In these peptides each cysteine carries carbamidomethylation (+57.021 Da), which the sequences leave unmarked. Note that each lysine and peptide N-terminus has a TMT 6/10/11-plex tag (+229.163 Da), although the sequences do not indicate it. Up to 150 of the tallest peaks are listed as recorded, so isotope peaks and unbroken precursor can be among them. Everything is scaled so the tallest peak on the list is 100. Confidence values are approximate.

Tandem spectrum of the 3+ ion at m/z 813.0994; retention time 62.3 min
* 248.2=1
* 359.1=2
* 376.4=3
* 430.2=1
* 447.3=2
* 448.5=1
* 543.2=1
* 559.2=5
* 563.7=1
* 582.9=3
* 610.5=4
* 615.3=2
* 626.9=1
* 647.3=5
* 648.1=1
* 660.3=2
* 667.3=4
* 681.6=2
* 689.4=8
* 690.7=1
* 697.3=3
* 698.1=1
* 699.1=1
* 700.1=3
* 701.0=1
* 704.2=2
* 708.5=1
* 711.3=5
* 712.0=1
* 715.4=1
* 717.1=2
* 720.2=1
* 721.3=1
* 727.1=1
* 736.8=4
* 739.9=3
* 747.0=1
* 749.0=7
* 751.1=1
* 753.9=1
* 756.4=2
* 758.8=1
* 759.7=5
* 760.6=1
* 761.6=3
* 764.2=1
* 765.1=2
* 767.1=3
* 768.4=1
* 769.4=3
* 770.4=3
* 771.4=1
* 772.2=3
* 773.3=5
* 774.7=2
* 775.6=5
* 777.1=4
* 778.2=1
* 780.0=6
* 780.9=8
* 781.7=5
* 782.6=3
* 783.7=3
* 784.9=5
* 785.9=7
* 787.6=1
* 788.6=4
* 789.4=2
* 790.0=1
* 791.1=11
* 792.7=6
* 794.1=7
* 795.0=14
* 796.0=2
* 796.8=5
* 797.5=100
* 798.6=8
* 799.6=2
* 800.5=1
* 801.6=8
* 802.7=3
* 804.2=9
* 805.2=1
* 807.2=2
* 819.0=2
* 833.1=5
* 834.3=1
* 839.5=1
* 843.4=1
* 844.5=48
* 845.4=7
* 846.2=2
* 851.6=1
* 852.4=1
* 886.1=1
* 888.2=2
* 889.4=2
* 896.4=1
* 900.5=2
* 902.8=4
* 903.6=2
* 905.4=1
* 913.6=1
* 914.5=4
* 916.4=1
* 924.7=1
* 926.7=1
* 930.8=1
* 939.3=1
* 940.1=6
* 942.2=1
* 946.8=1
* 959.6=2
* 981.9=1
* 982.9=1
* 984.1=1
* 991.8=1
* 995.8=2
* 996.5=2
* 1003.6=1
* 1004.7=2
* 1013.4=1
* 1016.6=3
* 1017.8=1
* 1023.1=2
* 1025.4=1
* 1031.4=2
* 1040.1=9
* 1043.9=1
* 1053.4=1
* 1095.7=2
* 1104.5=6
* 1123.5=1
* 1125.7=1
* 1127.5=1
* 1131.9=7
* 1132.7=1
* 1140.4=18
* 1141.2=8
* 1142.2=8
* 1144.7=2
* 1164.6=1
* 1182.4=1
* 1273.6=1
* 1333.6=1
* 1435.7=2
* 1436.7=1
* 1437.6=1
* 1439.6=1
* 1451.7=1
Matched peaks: 376.4 y1, 447.3 y2, 610.5 y3, 773.3 y4, 844.5 y5, 959.6 y6, 1016.6 y7, 889.4 y11^2, 940.1 y12^2, 1040.1 y14^2, 559.2 b3, 647.3 b7^2, 739.9 b9^2, 797.5 b10^2, 833.1 b11^2, 914.5 b12^2, 448.5 y2 isotope, 845.4 y5 isotope, 1017.8 y7 isotope
Proposed sequence: EAETFKEQGN[+0.9840]AYYAK
P(correct): 0.95
Modified residues: deamidation on N10; Calculated mass: 2436.2781 Da; Precursor mass error: -0.7 ppm; Bonds covered: 11 of 14; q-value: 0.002; From protein: DnaJ homolog subfamily C member 7 (DNAJC7, Q99615); Protein positions: 27-41; Protein's organism: Homo sapiens

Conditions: Sample: Homo sapiens. Sample details: fraction: 18. The digestion used trypsin. Acquisition details: instrument Orbitrap Fusion Lumos, fragmentation CID. MS2 resolution: low (0.5 m/z tolerance).